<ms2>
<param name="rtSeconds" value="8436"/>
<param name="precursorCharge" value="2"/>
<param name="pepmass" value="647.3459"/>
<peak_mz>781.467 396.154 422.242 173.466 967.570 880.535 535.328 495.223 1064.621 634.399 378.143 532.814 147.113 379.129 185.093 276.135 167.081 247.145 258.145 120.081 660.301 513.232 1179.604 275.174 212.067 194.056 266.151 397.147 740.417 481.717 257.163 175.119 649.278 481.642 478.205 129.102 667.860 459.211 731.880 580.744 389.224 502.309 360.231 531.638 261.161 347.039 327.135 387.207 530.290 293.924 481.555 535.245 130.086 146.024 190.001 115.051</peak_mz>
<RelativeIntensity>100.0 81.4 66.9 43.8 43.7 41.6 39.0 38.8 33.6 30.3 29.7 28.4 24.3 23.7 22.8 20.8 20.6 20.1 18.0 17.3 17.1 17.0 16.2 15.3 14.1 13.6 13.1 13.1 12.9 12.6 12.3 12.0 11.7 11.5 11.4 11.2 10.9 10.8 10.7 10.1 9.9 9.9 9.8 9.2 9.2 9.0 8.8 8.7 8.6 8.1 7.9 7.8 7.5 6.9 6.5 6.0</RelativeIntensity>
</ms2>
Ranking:
1. [Formyl]-SNPSVFVIFQK - probable
PTMs: formylation on the N-terminus
Calculated mass: 1292.6765 Da
Mass error: +0.6 ppm
Matched intensity: 69%
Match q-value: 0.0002
Organism: Homo sapiens
Measured neutral mass: 1292.677 Da
Order not shown by the fragments: S1-N2
Assignments: F immonium = 120.081, y1-H2O = 129.102, y1-NH3 = 130.086, y1 = 147.113, int(PS-H2O) = 167.081, int(PS) = 185.093, b2-H2O = 212.067, int(VF) = 247.145, y2-H2O = 257.163, y2-NH3 = 258.145, int(IF) = 261.161, y2 = 275.174, int(FQ) = 276.135, b3 = 327.135, int(FVI) = 360.231, int(IFQ) = 389.224, b4-H2O = 396.154, y3 = 422.242, b5-H2O = 495.223, b5 = 513.232, y9++ = 532.814, y4 = 535.328, y5 = 634.399, b6 = 660.301, y6 = 781.467, y7 = 880.535, y8 = 967.570, y9 = 1064.621

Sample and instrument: Taxonomy: Homo sapiens. Recorded for this sample: material: immortalized podocytes, streptavidin pulldown; treatment: BioID bait Cdc42; genotype: wild type. Digested with trypsin. MS/MS acquired on Orbitrap Fusion.